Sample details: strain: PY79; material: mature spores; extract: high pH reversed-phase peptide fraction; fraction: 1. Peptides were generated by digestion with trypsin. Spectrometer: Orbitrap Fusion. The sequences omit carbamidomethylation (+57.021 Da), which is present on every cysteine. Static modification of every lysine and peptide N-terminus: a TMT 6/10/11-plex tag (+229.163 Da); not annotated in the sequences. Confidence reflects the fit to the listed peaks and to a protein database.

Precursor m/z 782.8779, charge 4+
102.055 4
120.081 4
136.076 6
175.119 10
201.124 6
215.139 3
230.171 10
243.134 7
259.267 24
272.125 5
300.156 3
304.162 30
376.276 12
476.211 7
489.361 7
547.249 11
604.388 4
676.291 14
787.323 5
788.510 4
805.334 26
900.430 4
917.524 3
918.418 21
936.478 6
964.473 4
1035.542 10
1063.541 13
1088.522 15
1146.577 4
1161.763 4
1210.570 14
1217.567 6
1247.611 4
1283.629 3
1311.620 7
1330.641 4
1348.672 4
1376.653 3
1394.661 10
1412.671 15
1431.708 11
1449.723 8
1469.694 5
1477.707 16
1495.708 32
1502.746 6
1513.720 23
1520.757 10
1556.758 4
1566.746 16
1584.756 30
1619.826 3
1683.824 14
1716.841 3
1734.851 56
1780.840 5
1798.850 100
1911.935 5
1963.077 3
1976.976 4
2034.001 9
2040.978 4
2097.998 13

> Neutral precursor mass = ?
From (m/z − 1.00728) × 4 we get 3127.482 Da.

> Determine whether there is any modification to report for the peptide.
Yes. On the peptide: oxidation on M8.

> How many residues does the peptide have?
The peptide has 26 residues.

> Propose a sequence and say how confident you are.
DREGNYVM(+15.99)TTTAVDIEGLLEEAGDER
Certainty: 99%

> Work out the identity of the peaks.
102.055 -> immonium E | 136.076 -> immonium Y | 175.119 -> y1 | 215.139 -> int. IE-CO | 230.171 -> intact tag | 243.134 -> int. IE | 300.156 -> int. IEG | 304.162 -> y2 | 476.211 -> y4 | 547.249 -> y5 | 676.291 -> y6 | 787.323 -> y7-H2O | 805.334 -> y7 | 900.430 -> y17-H2O²⁺ | 918.418 -> y8 | 936.478 -> a6 | 964.473 -> b6 | 1035.542 -> a7 | 1063.541 -> b7 | 1088.522 -> y10 | 1146.577 -> b8-CH4SO | 1210.570 -> b8 | 1217.567 -> y11 | 1283.629 -> a9 | 1311.620 -> b9 | 1330.641 -> y12 | 1348.672 -> b10-CH4SO | 1394.661 -> b10-H2O | 1412.671 -> b10 | 1449.723 -> b11-CH4SO | 1477.707 -> b25²⁺ | 1495.708 -> b11-H2O | 1513.720 -> b11 | 1520.757 -> b12-CH4SO | 1556.758 -> a12 | 1566.746 -> b12-H2O | 1584.756 -> b12 | 1619.826 -> b13-CH4SO | 1683.824 -> b13 | 1716.841 -> y16 | 1734.851 -> b14-CH4SO | 1780.840 -> b14-H2O | 1798.850 -> b14 | 1911.935 -> b15 | 1976.976 -> b16-CH4SO | 2034.001 -> b17-CH4SO | 2040.978 -> b16 | 2097.998 -> b17

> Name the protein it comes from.
Catechol-2,3-dioxygenase (catE, P54721), residues 135 to 160.

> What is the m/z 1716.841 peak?
At m/z 1716.841 the ion is y16, which denotes the last 16 residues (TAVDIEGLLEEAGDER), charge 1+.

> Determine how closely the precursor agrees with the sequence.
Computed m/z 782.8777, giving +0.2 ppm error.